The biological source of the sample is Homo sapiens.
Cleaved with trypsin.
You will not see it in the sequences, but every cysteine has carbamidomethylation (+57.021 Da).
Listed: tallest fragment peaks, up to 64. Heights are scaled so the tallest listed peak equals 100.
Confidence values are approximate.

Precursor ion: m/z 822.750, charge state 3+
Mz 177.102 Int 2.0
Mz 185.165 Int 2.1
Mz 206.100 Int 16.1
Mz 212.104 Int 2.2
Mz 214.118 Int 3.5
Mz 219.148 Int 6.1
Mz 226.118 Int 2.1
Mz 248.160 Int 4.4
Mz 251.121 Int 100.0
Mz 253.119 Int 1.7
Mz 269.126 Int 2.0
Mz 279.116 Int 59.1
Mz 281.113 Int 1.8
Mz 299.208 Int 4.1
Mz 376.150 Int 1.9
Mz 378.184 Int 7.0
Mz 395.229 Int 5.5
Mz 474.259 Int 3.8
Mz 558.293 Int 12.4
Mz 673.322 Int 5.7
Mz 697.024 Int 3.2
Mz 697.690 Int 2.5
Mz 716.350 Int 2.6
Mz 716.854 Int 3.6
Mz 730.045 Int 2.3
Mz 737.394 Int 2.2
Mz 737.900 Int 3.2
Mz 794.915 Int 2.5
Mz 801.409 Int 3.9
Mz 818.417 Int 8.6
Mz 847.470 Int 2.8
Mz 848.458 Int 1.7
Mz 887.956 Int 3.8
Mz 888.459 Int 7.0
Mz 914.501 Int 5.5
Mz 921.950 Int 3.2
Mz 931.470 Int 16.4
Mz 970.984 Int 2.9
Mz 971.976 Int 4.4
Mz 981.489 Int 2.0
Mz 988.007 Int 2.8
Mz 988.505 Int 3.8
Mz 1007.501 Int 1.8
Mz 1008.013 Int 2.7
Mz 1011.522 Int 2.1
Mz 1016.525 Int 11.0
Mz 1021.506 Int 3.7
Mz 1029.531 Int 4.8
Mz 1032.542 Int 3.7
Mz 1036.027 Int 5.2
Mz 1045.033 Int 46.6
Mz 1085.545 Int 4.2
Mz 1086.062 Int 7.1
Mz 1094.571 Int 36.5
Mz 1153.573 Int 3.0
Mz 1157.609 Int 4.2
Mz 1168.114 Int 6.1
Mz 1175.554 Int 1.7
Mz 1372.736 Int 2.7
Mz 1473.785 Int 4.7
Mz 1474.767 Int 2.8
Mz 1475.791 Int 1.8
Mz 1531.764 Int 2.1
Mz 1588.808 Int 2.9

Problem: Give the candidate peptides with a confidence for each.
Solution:
- MFVGGLSWDTSKKDLKDYFTK (near certain)

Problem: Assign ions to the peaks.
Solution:
mz,ion
214.118,internal VGG
248.160,y2
251.121,a2
279.116,b2
378.184,b3
395.229,y3
558.293,y4
673.322,y5
697.024,y18+++
730.045,y19+++
737.394,y12++
737.900,y12++ M+1
794.915,y13++
801.409,y6
887.956,y14++
888.459,b16-H2O++
914.501,y7
931.470,y15++
988.007,y16++
988.505,y16++ M+1
1007.501,y17-H2O++
1008.013,y17-NH3++
1011.522,y8-H2O
1016.525,y17++
1029.531,y8
1036.027,y18-H2O++
1045.033,y18++
1085.545,y19-H2O++
1086.062,y19-NH3++
1094.571,y19++
1157.609,y9
1168.114,y20++
1372.736,y11
1473.785,y12
1588.808,y13